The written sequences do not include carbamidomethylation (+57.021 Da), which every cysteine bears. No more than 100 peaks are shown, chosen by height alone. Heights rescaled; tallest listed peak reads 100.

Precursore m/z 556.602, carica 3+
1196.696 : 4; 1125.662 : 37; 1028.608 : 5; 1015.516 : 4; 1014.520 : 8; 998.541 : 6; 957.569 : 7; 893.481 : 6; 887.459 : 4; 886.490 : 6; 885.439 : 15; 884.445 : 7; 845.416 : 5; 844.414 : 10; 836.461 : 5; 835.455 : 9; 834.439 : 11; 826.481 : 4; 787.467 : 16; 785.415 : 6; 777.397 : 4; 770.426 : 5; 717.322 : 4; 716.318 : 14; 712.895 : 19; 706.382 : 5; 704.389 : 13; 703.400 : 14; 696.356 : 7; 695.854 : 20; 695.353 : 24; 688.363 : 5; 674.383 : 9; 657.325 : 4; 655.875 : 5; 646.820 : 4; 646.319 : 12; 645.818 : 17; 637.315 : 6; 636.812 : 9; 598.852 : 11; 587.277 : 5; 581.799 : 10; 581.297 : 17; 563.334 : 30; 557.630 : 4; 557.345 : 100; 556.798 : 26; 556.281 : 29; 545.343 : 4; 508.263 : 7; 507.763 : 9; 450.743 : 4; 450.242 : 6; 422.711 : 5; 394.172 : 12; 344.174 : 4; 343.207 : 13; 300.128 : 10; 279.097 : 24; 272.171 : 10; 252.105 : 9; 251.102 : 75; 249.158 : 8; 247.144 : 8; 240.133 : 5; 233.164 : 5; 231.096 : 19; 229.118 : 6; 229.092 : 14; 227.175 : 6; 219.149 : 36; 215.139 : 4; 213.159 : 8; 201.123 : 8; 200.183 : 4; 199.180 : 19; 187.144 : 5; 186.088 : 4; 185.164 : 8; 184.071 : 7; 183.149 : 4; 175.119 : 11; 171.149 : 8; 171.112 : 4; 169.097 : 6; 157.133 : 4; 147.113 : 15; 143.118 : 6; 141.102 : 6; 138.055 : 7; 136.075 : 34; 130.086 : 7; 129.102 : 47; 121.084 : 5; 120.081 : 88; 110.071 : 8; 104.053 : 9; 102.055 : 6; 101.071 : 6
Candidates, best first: {"DYVEFGLKEEDAPR": 0.99}
Modified residues: none
Chemical formula: C74H110N18O26
Calculated mass: 1666.7839 Da
Intensity explained: 38%
Backbone bonds with an ion: 10 of 13
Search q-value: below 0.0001
Measured neutral mass: 1666.784 Da
Stretches of unproven order: D1-Y2, G6-L7, E10-D11
Peak assignments: 102.06: E immonium, 120.08: F immonium, 121.08: F immonium isotope, 136.08: Y immonium, 175.12: y1, 251.10: a2, 252.11: a2 isotope, 272.17: y2, 279.10: b2, 343.21: y3, 422.71: y7++, 507.76: y9++, 508.26: y9++ isotope, 581.30: y10++, 581.80: y10++ isotope, 587.28: y5, 636.81: y11-H2O++, 637.32: y11-H2O++ isotope, 645.82: y11++, 646.32: y11++ isotope, 646.82: y11++ 2nd isotope, 695.35: y12++, 695.85: y12++ isotope, 696.36: y12++ 2nd isotope, 716.32: y6, 717.32: y6 isotope, 844.41: y7, 845.42: y7 isotope, 1014.52: y9, 1015.52: y9 isotope

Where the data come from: Proteins were subjected to digestion with trypsin. Recorded with HCD fragmentation (instrument: Orbitrap Exploris 480).